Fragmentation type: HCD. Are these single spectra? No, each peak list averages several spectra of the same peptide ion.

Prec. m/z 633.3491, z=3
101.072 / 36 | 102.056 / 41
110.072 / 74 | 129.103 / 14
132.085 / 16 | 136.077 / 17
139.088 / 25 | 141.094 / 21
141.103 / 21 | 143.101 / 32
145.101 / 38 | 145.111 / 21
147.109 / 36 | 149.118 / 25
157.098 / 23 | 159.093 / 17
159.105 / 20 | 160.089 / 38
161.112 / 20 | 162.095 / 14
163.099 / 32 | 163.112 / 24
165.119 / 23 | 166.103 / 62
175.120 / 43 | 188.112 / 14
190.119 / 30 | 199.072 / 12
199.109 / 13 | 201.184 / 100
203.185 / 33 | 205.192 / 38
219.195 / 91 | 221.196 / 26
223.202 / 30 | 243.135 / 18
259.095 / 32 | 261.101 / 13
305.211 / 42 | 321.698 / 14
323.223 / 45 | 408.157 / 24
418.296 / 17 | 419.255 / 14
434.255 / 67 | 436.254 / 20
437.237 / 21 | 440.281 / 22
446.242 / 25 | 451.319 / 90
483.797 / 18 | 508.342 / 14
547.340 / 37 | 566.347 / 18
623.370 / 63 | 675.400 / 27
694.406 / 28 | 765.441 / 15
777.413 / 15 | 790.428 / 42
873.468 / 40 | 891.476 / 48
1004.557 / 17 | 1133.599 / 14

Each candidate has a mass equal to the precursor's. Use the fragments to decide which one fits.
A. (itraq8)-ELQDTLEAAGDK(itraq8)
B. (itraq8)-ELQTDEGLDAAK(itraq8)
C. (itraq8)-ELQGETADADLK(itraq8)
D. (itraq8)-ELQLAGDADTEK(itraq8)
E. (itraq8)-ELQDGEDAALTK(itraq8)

Answer: A

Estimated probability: 99%
Matched peaks: 101.072 = imm(Q); 102.056 = imm(E); 305.211 = intact tag; 434.255 = b1; 451.319 = y1; 547.340 = b2; 566.347 = y2; 623.370 = y3; 675.400 = b3; 694.406 = y4; 765.441 = y5; 790.428 = b4; 873.468 = b5-H2O; 891.476 = b5; 1004.557 = b6; 1133.599 = b7